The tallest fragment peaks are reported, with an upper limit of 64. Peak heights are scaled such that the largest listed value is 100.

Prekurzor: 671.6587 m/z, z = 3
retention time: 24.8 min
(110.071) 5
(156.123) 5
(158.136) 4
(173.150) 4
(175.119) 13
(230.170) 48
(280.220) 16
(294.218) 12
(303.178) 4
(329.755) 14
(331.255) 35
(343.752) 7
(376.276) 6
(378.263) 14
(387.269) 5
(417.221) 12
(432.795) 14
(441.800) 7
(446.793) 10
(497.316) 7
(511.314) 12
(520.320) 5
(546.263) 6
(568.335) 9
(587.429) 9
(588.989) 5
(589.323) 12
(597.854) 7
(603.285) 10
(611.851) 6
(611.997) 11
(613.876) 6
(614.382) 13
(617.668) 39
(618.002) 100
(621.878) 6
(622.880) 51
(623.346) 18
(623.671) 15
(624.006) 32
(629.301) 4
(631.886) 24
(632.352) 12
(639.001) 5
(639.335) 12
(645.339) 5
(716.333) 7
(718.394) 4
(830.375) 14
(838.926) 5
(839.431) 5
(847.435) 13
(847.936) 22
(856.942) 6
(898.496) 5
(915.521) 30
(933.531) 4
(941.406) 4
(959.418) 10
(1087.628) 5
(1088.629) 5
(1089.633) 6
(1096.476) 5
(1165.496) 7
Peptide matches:
  [TMT6plex]-K[TMT6plex]VS[Phospho]HENSM[Oxidation]ENQR - 0.90
Formula: C73[13C]8H136N23[15N]2O30PS | Share of listed intensity explained: 25% | Cleavages seen: 6 of 11 | Precursor neutral mass: 2011.954 Da | Order not shown by the fragments: S3-M8
Fragment annotation:
mz,ion
110.07,Imm-H
175.12,y1
230.17,cleaved tag
294.22,b1 2+
303.18,y2
343.75,b2 2+
378.26,b3-H3PO4 2+
417.22,y3
446.79,b4-H3PO4 2+
511.31,b5-H3PO4 2+
546.26,y4
568.34,b6-H3PO4 2+
587.43,b1
611.85,b7-H3PO4 2+
629.30,y5-CH4SO
639.00,precursor-H3PO4 3+
716.33,y6-CH4SO
830.38,y7-CH4SO
959.42,y8-CH4SO
1096.48,y9-CH4SO

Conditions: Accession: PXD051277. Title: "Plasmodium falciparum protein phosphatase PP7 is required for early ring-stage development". The sample originates from Plasmodium falciparum 3D7. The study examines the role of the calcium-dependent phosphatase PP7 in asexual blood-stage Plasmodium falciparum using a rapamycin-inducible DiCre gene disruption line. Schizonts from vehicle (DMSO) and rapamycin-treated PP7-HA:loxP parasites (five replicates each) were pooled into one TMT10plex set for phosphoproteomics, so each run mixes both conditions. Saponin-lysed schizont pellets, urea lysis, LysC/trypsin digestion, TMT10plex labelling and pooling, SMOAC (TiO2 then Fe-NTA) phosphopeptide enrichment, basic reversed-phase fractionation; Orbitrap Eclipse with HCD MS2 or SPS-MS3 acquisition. Recorded for this sample: strain: 3D7 DiCre PP7-HA:loxP; material: schizonts (saponin-lysed parasite pellet); medium: RPMI 1640 with Albumax II in human erythrocytes; extract: SMOAC phosphopeptide enrichment, basic reversed-phase fractionation; tmt channels: vehicle (DMSO) vs rapamycin-induced PP7 disruption, 5 each; fraction: fraction 4. Peptides were produced with trypsin as the protease. MS instrument: Orbitrap Eclipse | fragmentation: HCD.